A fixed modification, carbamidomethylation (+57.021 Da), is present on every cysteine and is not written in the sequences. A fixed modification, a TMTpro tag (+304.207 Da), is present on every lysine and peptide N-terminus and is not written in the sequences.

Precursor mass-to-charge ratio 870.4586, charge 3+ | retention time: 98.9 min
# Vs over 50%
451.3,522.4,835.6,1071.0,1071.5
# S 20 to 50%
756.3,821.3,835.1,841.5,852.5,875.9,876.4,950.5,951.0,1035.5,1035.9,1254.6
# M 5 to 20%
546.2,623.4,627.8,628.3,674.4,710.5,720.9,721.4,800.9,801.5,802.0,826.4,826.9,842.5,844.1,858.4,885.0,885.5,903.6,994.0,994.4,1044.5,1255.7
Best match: YTPVYYYWAGTVMSTAK
Match probability: 0.90
PTMs: only the fixed ones
Calculated mass: 2608.3533 Da
Precursor error: +0.3 ppm
Explained intensity: 58%
Backbone bonds with an ion: 10 of 16
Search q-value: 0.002
Taxon: Streptomyces formicae
Fragment annotation: 451.3 -> y1, 522.4 -> y2, 623.4 -> y3, 710.5 -> y4, 720.9 -> b8(2+), 756.3 -> b9(2+), 826.4 -> b11-H2O(2+), 835.6 -> b11(2+), 841.5 -> y5, 842.5 -> y5 iso1, 875.9 -> b12-H2O(2+), 885.0 -> b12(2+), 950.5 -> b13(2+), 994.0 -> b14(2+), 1035.5 -> b15-H2O(2+), 1044.5 -> b15(2+), 1071.5 -> y16(2+), 1254.6 -> b7, 1255.7 -> b7 iso1

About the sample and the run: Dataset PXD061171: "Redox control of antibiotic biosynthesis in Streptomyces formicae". Sample origin: Streptomyces formicae. Conditions of this sample: material: whole-cell biomass; medium: SFM agar; time: 5 days growth. Protease for the digest: trypsin. For these measurements the instrument was Orbitrap Eclipse and fragmentation was done by CID. Expect fragment mass errors of up to 0.5 m/z.